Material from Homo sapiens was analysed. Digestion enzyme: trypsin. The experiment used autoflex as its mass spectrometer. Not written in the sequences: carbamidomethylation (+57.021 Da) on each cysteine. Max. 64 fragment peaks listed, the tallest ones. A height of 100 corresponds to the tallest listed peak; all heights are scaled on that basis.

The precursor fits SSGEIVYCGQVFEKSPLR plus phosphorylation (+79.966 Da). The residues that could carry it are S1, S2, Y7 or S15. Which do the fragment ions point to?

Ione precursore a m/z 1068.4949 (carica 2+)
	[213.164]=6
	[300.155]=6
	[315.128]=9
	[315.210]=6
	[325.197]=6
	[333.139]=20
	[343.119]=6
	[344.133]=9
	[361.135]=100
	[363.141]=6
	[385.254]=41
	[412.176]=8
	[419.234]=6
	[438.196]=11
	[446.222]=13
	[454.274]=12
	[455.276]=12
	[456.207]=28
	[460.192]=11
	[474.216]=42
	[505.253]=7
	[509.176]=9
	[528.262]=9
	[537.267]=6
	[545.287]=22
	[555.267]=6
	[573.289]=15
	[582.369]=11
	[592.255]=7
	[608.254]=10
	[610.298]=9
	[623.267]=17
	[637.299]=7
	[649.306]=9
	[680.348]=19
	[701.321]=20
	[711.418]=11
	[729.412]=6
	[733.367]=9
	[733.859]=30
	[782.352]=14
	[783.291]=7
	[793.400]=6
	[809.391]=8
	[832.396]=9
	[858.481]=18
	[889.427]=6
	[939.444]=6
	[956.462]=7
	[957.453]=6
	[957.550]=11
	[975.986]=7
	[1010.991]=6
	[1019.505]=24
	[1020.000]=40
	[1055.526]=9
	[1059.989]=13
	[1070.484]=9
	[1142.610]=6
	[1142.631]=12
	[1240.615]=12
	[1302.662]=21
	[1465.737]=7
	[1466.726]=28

The answer is S15, corresponding to SSGEIVYCGQVFEKS[Phospho]PLR. Looking at y5 at 680.348, y8 at 1055.526 and y10 at 1240.615, the match is with S15, not with Y7. Modification at S15 explains b4 at 361.135, b5 at 474.216 and y5 at 680.348; modification at S2 does not. When tested against b4 at 361.135, b5 at 474.216 and y5 at 680.348, the placement at S15 holds and the placement at S1 does not.

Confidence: 0.99
Explained peaks:
| m/z | ion |
|---|---|
| 385.254 | y3 |
| 680.348 | y5 |
| 809.391 | y6 |
| 956.462 | y7 |
| 1055.526 | y8 |
| 1240.615 | y10 |
| 782.352 | y12(2+) |
| 361.135 | b4 |
| 474.216 | b5 |
| 573.289 | b6 |
| 454.274 | y4-H3PO4 |
| 582.369 | y5-H3PO4 |
| 711.418 | y6-H3PO4 |
| 858.481 | y7-H3PO4 |
| 957.550 | y8-H3PO4 |
| 1142.631 | y10-H3PO4 |
| 1302.662 | y11-H3PO4 |
| 1465.737 | y12-H3PO4 |
| 733.367 | y12-H3PO4(2+) |
| 975.986 | y17-H3PO4(2+) |
| 343.119 | b4-H2O |
| 456.207 | b5-H2O |
| 333.139 | a4 |
| 446.222 | a5 |
| 1019.505 | precursor-H3PO4(2+) |
| 1059.989 | precursor-NH3(2+) |
| 300.155 | internal-GEI |
| 1020.000 | precursor-H3PO4(2+) iso1 |